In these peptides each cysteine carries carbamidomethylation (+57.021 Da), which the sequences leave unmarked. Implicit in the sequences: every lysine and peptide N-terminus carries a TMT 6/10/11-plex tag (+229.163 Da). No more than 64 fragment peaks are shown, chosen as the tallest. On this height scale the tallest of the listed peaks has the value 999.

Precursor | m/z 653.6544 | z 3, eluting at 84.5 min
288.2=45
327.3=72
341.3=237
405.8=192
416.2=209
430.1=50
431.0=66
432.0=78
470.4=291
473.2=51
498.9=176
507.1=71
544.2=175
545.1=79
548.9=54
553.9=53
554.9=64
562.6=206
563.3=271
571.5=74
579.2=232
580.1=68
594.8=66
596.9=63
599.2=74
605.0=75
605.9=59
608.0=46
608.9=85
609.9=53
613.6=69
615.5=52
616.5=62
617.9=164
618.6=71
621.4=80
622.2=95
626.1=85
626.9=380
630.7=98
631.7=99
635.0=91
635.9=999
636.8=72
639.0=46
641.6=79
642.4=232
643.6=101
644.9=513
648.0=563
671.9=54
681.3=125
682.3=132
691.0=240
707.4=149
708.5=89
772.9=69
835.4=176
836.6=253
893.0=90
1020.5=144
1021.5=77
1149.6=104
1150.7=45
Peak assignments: y_2+ (288.2), y_3+ (416.2), y_4+ (579.2), y_5+ (707.4), y_6+ (835.4), y_8+ (1020.5), y_9+ (1149.6), b_3+ (544.2), b_4+ (681.3), b_4++ (341.3), b_5++ (405.8), b_6++ (470.4), b_7++ (498.9), b_8++ (562.6), b_9++ (626.9), b_10++ (691.0), b_12++ (836.6), b_13++ (893.0), y_10-H2O++ (630.7), b_8-H2O++ (553.9), b_9-H2O++ (617.9), b_10-NH3++ or b_10-H2O++ (682.3), prec-H2O+++ (648.0), b_3+ isotope (545.1), y_4+ isotope (580.1), y_8+ isotope (1021.5), y_9+ isotope (1150.7)
Plausible peptides:
- QADHEEGQQQYQLR: secure
Modifications: only the fixed ones | Molecular formula: C79[13C]4H128N25[15N]O29 | Monoisotopic mass: 1957.9445 Da | Share of listed intensity explained: 52% | Precursor neutral mass: 1957.941 Da | Residues the ladder does not order: Q1-D3

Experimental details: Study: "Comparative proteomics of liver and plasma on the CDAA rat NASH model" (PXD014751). The analysed material came from Rattus norvegicus. Recorded for this sample: strain: Han Wistar (RjHan:WI); time: 12 weeks on diet; diet: CDAA and CSAA animals mixed in one TMT plex. Digestion protease: trypsin. Acquired on Orbitrap Fusion Lumos with CID. Fragment masses are of low resolution, good to about 0.5 m/z.